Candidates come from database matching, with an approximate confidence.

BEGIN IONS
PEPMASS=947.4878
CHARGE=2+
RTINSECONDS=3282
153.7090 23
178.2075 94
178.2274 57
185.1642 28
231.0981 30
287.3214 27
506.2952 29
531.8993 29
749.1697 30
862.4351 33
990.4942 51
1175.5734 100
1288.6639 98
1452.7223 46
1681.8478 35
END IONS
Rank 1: VITEYLNAQESAK(+114.04)SAR (prob. 0.90)
Modifications: a diglycine remnant of ubiquitin on K13; Molecular formula: C80H132N24O29; Calculated mass: 1892.9592 Da; Precursor mass error: +1.0 ppm; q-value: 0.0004; From protein: Staphylococcal nuclease domain-containing protein 1 (SND1, Q7KZF4); Taxon: Homo sapiens; Order taken from the database: V1-Y5, N7-A8, E10-R16
Identified fragments: a2 (185.1642), int. TE (231.0981), y7 (862.4351), y8 (990.4942), y10 (1175.5734), y11 (1288.6639)

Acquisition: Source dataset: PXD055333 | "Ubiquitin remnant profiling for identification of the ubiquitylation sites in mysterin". Derived from Homo sapiens. Recorded for this sample: strain: HEK293T; material: cells; genotype: mysterin ATPase mutant (K2426A/K2775A) overexpression; extract: K-ε-GG ubiquitin remnant peptide enrichment. Protease: trypsin. Instrument and fragmentation method: Orbitrap Fusion Lumos, HCD.